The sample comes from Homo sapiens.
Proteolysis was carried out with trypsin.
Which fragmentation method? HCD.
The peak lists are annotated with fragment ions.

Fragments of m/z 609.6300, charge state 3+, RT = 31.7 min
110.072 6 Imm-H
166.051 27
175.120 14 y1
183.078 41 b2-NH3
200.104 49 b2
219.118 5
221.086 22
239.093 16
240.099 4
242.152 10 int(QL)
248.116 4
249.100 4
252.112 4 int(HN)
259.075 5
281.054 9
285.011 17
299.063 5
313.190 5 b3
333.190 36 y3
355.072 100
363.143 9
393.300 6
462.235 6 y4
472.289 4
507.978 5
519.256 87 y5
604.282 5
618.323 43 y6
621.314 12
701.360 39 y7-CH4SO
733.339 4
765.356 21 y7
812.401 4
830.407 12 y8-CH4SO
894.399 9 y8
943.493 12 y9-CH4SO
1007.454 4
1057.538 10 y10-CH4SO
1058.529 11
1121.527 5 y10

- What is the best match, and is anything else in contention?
  AQLQQHNLEM[+15.9949]VGEGTR
Estimated probability: 0.90

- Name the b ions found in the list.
  b2 and b3.